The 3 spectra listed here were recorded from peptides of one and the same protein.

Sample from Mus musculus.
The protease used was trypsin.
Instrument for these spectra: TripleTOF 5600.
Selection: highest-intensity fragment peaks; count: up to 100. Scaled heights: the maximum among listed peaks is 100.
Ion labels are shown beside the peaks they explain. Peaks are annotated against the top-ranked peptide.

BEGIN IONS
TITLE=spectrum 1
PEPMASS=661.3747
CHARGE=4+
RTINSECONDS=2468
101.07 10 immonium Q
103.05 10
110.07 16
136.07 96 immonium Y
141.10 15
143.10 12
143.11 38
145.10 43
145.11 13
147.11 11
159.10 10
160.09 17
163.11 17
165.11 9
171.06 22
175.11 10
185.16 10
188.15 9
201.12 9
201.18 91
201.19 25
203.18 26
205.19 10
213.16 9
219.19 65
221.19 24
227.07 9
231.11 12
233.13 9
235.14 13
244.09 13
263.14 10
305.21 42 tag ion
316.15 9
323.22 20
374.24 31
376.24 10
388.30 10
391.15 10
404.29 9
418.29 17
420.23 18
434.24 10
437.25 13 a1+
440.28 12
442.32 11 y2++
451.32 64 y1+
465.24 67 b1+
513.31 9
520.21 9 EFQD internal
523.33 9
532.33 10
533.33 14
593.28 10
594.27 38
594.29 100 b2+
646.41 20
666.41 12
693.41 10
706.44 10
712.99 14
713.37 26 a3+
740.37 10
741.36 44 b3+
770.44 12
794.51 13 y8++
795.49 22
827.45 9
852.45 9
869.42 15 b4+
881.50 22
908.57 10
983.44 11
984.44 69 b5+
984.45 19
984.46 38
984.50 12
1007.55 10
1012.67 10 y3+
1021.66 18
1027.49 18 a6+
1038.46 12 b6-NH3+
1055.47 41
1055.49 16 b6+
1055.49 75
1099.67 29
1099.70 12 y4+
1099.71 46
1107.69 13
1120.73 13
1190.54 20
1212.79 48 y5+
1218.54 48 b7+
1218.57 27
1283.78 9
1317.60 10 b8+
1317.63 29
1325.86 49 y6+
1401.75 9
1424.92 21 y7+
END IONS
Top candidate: (+304.21)-C(+57.02)EFQDAYVLLSEK(+304.21)K(+304.21) - 0.90

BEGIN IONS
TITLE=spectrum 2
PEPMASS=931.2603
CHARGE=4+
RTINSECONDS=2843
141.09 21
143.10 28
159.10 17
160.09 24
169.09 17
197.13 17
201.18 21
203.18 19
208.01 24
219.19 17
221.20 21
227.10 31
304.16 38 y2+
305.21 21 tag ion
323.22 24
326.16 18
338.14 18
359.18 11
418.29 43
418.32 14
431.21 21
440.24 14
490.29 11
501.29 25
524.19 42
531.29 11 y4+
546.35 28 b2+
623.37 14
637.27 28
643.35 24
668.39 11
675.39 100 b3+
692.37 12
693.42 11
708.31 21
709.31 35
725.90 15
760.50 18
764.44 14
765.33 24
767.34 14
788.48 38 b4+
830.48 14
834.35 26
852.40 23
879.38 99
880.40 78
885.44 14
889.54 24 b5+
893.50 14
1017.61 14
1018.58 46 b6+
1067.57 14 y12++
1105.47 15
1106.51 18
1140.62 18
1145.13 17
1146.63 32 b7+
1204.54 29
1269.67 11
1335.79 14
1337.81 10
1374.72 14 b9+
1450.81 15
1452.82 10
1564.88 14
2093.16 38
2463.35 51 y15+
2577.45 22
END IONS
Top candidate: (+304.21)-IQEITEQLDITTSEYEK(+304.21)EK(+304.21)LNER - 0.99

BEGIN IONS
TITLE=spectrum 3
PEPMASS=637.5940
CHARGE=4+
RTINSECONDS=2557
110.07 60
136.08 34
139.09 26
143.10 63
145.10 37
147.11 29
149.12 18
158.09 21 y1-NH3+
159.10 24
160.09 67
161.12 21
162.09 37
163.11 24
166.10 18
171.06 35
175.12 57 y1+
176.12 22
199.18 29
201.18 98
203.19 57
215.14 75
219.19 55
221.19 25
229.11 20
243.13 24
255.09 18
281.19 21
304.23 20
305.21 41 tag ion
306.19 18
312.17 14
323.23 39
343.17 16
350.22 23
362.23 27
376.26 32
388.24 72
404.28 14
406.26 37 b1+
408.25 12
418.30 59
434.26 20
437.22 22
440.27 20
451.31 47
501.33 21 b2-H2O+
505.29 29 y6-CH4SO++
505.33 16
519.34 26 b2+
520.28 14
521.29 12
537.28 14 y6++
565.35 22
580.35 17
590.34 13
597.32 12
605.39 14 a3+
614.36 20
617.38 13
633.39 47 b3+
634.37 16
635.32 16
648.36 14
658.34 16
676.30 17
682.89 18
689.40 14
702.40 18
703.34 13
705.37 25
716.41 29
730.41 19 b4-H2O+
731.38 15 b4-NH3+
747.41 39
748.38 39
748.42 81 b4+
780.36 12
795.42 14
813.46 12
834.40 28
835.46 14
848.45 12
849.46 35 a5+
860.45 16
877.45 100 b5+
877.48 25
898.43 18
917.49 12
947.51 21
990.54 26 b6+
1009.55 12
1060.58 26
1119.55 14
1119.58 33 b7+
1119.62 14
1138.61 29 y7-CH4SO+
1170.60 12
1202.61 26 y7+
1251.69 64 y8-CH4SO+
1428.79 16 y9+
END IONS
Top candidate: (+304.21)-TLNDELEIIEGM(+15.99)K(+304.21)FDR - 0.99

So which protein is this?
60 kDa heat shock protein, mitochondrial (Hspd1, P63038).

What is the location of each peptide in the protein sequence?
TLNDELEIIEGMKFDR (206-221), CEFQDAYVLLSEKK (237-250), IQEITEQLDITTSEYEKEKLNER (371-393).

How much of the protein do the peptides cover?
Of the 573 residues in the protein, the peptides cover 53, or 9%.